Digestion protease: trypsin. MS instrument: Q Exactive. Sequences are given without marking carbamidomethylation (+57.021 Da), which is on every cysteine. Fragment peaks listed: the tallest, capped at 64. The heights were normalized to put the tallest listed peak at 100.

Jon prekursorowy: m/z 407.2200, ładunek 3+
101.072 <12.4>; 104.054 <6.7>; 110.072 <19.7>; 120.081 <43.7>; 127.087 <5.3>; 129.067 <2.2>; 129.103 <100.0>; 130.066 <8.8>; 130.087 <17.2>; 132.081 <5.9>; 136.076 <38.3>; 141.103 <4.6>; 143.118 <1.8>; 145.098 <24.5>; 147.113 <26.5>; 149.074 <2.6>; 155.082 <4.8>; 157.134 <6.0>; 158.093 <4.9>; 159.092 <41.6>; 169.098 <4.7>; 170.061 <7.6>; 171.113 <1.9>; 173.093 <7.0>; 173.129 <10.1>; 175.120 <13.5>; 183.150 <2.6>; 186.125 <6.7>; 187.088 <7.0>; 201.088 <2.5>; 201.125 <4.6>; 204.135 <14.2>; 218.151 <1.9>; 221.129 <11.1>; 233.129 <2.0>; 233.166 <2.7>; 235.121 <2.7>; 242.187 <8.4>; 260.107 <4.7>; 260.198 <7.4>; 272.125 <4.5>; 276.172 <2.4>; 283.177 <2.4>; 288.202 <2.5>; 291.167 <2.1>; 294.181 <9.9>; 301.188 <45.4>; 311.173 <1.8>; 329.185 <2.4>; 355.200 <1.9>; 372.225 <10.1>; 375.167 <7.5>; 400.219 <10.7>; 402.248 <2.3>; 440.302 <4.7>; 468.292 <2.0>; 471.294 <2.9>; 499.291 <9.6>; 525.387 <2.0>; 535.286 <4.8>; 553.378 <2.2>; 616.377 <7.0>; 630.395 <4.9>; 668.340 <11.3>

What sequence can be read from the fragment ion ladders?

The precursor has m/z 407.2200 and charge 3+, which gives a neutral mass of 1218.638 Da.

y ladder from the C-terminus, baseline water + proton = 19.018:
y1 147.113: +128.095 = K
y2 204.135: +57.022 = G
y3 301.188: +97.053 = P
y4 372.225: +71.037 = A
y5 535.286: +163.061 = Y
Remaining mass between the last y ion and MH+: 684.36 = a gap that this step does not resolve

b ions: N-terminus first, starting mass one proton (1.007):
b2 186.125: +185.118 = maybe G + K; order not shown
b3 329.185: +143.060 = E(+14.02)
b4 400.219: +71.034 = A
b5 499.291: +99.072 = V

Joining the ladders at b 499.291 and y 535.286: 186.08 = W

Reading, N- to C-terminus: <gap 185.118>E[Methyl]AVWYAPGK (unresolved stretches are given as masses).

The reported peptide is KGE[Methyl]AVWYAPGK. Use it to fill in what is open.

- KG: calculated 185.116, observed 185.118
The whole peptide comes to 1218.640 Da, against 1218.638 measured.

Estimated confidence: 85%
Annotation: y1-H2O at 129.103 | y1-NH3 at 130.087 | imm Y at 136.076 | y1 at 147.113 | imm W at 159.092 | b2-NH3 at 169.098 | b2 at 186.125 | y2 at 204.135 | internal GE[Methyl]A at 272.125 | y3-H2O at 283.177 | y3 at 301.188 | b3-H2O at 311.173 | b3 at 329.185 | y4-NH3 at 355.200 | y4 at 372.225 | b4 at 400.219 | a5 at 471.294 | b5 at 499.291 | y5 at 535.286 | b6-NH3 at 668.340